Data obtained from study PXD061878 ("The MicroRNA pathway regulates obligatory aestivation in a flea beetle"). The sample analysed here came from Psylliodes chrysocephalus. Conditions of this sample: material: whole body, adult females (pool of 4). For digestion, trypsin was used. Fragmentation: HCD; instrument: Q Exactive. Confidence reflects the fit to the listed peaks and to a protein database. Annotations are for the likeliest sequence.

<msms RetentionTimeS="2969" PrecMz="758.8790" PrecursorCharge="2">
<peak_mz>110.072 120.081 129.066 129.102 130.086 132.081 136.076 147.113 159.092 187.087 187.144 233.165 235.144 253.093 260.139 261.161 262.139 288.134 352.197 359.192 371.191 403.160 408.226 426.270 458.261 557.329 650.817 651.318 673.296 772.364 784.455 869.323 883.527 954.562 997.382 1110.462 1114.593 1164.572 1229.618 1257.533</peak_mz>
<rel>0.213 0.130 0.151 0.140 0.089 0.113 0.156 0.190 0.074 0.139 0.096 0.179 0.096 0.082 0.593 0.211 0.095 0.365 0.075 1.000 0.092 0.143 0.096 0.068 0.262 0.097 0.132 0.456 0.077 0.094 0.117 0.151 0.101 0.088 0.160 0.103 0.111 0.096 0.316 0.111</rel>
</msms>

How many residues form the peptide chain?
13 residues.

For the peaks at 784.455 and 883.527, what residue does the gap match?
Gap of 99.072 observed, consistent with residue mass 99.068 for valine (V).

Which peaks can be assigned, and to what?
ion	m/z
y1-18	129.102
y1-17	130.086
y1	147.113
imm(W)	159.092
a2	260.139
y2	262.139
b2	288.134
y3	359.192
b3	403.160
internal VQVV	426.270
y4	458.261
y5	557.329
y7	784.455
y8	883.527
y9	954.562
y10	1114.593
y11	1229.618

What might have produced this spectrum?
TWDC[Carbamidomethyl]AVQVVVPDK, probability 99%

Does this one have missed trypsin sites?
No, none.